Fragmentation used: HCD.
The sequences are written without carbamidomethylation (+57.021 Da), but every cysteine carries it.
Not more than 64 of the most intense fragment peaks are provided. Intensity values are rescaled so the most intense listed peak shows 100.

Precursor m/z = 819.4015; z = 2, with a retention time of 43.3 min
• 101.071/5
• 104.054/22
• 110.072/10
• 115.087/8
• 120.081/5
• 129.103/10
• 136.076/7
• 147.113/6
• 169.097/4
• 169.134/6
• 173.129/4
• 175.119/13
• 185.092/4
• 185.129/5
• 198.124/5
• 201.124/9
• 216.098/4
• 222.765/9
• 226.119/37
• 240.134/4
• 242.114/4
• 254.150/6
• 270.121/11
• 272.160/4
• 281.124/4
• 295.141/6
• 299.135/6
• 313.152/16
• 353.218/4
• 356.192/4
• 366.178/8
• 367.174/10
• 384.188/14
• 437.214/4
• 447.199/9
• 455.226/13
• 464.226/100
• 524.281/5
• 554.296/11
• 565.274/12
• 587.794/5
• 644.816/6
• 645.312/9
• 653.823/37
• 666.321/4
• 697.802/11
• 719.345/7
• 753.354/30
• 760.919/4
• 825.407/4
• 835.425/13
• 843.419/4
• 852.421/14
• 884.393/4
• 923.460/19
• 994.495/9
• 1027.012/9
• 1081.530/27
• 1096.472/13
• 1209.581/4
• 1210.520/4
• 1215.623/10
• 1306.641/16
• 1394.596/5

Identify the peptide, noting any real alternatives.
* LSMPQSAAVSTTPPHN	99%

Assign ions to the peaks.
464.226: y4 | 653.823: y13^2 | 226.119: PQ internal | 753.354: y7 | 1081.530: y11 | 104.054: imm M | 923.460: y9 | 1306.641: y13 | 313.152: PQS internal | 852.421: y8 | 384.188: PQSA internal | 455.226: PQSAA internal | 565.274: y5 | 554.296: PQSAAV internal | 270.121: y2 | 110.072: imm H | 367.174: y3 | 645.312: y13-17^2 | 994.495: y10 | 201.124: b2 | 447.199: y4-17 | 719.345: y14^2 | 295.141: PQS-18 internal | 644.816: y13-18^2 | 101.071: imm Q | 198.124: PQ-28 internal | 1209.581: y12 | 216.098: QS internal | 173.129: a2 | 666.321: y6

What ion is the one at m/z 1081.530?
mz=1081.530; ion=y11; description=the last 11 residues (SAAVSTTPPHN), charge 1+